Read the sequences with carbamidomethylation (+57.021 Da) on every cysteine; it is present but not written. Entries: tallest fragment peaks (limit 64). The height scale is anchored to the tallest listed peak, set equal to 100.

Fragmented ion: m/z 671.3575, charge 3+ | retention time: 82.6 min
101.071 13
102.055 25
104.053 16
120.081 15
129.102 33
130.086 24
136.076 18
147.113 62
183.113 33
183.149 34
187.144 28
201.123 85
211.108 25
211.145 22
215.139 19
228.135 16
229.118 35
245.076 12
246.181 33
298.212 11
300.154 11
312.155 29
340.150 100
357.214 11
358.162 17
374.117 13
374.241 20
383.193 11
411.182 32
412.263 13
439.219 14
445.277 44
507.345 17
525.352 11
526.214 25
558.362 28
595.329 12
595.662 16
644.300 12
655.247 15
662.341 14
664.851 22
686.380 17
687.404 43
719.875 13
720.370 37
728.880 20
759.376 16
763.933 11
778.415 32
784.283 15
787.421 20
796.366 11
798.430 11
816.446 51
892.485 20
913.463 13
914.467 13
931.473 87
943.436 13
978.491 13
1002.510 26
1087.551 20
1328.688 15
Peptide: EVEVVQGAINTLHDNFVK
Est. probability: 90%
Runners-up: nothing close
Elemental formula: C89H142N24O29
Matched intensity: 46%
Bond coverage: 9 of 17
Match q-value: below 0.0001
Observed mass: 2011.051 Da
Annotation:
101.07,immonium Q
102.06,a1
120.08,immonium F
129.10,y1-H2O
130.09,y1-NH3
147.11,y1
187.14,internal TL-CO
201.12,a2
211.11,b2-H2O
215.14,internal TL
228.14,internal VQ
229.12,b2
246.18,y2
340.15,b3-H2O
358.16,b3
439.22,b4-H2O
664.85,y12 2+
719.88,y13-H2O 2+
720.37,y13-NH3 2+
728.88,y13 2+
759.38,y6
778.42,y14 2+
1087.55,y9
1328.69,y12

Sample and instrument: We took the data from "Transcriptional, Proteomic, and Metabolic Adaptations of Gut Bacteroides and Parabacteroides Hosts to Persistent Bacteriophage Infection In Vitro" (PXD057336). Cleaved with trypsin. Instrument and fragmentation method: Orbitrap Exploris 480, HCD.